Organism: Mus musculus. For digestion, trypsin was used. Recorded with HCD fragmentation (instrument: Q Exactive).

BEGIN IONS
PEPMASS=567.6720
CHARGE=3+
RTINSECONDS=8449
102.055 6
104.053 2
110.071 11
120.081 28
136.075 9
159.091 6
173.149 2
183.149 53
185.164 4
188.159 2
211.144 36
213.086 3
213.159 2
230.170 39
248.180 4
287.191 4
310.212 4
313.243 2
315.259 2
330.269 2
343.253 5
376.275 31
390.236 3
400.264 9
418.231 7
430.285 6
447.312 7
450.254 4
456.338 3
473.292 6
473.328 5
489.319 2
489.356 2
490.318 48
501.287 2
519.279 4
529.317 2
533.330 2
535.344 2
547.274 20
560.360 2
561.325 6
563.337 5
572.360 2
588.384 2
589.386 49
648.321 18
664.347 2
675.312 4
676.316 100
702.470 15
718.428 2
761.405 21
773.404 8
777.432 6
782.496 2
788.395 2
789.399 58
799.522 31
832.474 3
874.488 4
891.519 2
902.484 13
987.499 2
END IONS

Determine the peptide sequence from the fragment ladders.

Precursor record: m/z 567.6720 | charge 3+ | neutral mass 1699.994 Da.

The y series is read from the C-terminus and starts from water plus a proton (19.018):
y1 376.275: +357.257 = K(+229.16)
y2 490.318: +114.043 = N
y3 589.386: +99.068 = V
y4 702.470: +113.084 = L/I
y5 799.522: +97.052 = P
Going from the last y ion to the whole peptide (MH+): 901.48 = unidentified residues

Reading the b ions from the N-terminus, with a proton (1.007) as the start:
b1 287.191: +286.184 = G with the terminal +229.16
b2 418.231: +131.040 = M
b3 547.274: +129.043 = E
b4 676.316: +129.042 = E
b5 789.399: +113.083 = L/I
b6 902.484: +113.085 = L/I

The peptide that matches is (tmt)-GMEELIPLVNK(tmt), with a calculated mass of 1699.995 Da. The steps do not tell L from I, so the letters chosen there are not shown by the ladders.

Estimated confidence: high, 99%
Assigned peaks: 676.316 -> b4, 789.399 -> b5, 183.149 -> int(IP-CO), 589.386 -> y3, 490.318 -> y2, 230.170 -> whole tag, 211.144 -> int(IP), 799.522 -> y5, 376.275 -> y1, 761.405 -> a5, 547.274 -> b3, 648.321 -> a4, 702.470 -> y4, 902.484 -> b6, 400.264 -> y5++, 418.231 -> b2, 102.055 -> Imm-E, 473.292 -> y2-NH3, 874.488 -> a6, 519.279 -> a3, 185.164 -> int(LV-CO), 310.212 -> int(PLV), 287.191 -> b1, 390.236 -> a2, 572.360 -> y3-NH3, 104.053 -> Imm-M, 782.496 -> y5-NH3, 213.159 -> int(LV)